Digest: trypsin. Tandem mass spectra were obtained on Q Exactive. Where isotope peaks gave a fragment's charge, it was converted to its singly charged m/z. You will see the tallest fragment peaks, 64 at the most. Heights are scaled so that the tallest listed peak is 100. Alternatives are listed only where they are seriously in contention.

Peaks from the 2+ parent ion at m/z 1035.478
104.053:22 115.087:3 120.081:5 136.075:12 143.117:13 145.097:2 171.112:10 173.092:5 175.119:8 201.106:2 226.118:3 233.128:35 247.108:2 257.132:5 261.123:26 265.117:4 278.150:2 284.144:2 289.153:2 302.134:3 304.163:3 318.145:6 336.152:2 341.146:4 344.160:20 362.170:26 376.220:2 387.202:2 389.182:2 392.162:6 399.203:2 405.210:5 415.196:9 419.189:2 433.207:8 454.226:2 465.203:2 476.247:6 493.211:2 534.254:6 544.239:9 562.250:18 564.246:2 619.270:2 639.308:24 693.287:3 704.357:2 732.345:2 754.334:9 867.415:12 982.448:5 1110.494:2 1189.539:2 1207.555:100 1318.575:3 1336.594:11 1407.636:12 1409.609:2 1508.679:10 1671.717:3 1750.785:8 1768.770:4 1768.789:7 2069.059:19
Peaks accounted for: imm(M) at 104.053, imm(Y) at 136.075, a2 at 143.117, internal TA-CO at 145.097, b2 at 171.112, internal TA at 173.092, y1 at 175.119, internal PQ at 226.118, internal PY-CO at 233.128, internal YT-H2O at 247.108, internal PY at 261.123, internal YT at 265.117, b3-H2O at 284.144, internal TAE at 302.134, y2 at 304.163, internal YTA-H2O at 318.145, internal YTA at 336.152, internal PQD at 341.146, internal PYT-H2O at 344.160, internal PYT at 362.170, y3-H2O at 387.202, internal MPY at 392.162, b4 at 399.203, y3 at 405.210, internal PYTA at 433.207, internal PQDI at 454.226, y4 at 476.247, internal MPYT at 493.211, internal PYTAE at 562.250, y5 at 639.308, y6 at 754.334, y7 at 867.415, y8 at 982.448, y9 at 1110.494, y10-H2O at 1189.539, y10 at 1207.555, y11-H2O at 1318.575, y11 at 1336.594, y12 at 1407.636, y13 at 1508.679, y14 at 1671.717, y15-H2O at 1750.785, y15 at 1768.789
Putative peptide: GIMPYTAEPQDIDYATER
Certainty: 0.99
Modified residues: none
Monoisotopic mass: 2068.9412 Da
Neutral mass: 2068.941 Da
Residues whose order the peaks leave open: G1-I2